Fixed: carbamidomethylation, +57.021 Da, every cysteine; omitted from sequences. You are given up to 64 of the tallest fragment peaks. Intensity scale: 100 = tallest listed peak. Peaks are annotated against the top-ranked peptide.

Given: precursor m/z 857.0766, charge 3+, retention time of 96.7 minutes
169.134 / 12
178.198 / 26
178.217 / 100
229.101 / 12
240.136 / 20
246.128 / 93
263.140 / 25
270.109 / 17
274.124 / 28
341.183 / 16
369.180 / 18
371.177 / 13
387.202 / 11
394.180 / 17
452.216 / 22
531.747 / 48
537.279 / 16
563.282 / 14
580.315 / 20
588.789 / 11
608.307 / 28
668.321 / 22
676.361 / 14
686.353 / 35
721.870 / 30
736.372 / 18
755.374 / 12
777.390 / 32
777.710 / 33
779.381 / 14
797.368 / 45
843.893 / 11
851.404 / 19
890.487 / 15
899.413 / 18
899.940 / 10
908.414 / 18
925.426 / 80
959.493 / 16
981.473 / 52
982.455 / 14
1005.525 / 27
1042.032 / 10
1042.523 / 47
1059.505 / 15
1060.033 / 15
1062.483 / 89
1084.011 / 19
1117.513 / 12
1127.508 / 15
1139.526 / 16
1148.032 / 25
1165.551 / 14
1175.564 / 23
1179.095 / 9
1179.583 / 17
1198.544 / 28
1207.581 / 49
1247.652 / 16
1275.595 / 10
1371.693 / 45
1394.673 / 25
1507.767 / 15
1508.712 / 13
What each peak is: 537.279 is y5; 668.321 is y6; 797.368 is y7; 925.426 is y8; 1062.483 is y9; 531.747 is y9²⁺; 1175.564 is y10; 1371.693 is y12; 686.353 is y12²⁺; 721.870 is y13²⁺; 779.381 is y14²⁺; 843.893 is y15²⁺; 981.473 is y17²⁺; 1059.505 is y19²⁺; 1165.551 is y21²⁺; 240.136 is b2; 452.216 is b4; 608.307 is b6; 755.374 is b7; 1127.508 is b10; 1198.544 is b11; 1394.673 is b13; 1507.767 is b14; 899.413 is y16-NH3²⁺; 369.180 is b7-H2O²⁺; 580.315 is a6; 851.404 is p-NH3³⁺; 270.109 is int PDG; 341.183 is int KPD
Best hit: [Gln->pyro-Glu]-QKPDGVFQEDAPVIHQEMTGGFR
Est. probability: 0.99
Not ruled out: none close
Modifications: cyclisation to pyroglutamate on the N-terminus; Chemical formula: C113H169N31O36S; Monoisotopic mass: 2568.2067 Da; Intensity explained: 50%; Observed mass: 2568.208 Da; Stretches of unproven order: Q1-K2, P3-D4, G5-V6, P12-V13, T19-R23

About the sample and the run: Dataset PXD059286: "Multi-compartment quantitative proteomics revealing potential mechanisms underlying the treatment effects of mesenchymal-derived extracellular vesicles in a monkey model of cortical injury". The sample analysed here came from Macaca mulatta. High Select depletion of abundant plasma proteins, detergent-cocktail extraction, precipitation and on-pellet trypsin digestion (SEPOD); nano-LC on 65 cm CSH C18 column, 180 min gradient, Orbitrap Fusion Lumos DDA, 240k MS1, HCD MS2 in Orbitrap. Experimental condition: material: depleted plasma; health: cortical injury of primary motor cortex; time: 14 days after injury (before second infusion). The enzyme used for digestion was trypsin. Tandem mass spectra were obtained on Orbitrap Fusion Lumos by means of HCD fragmentation.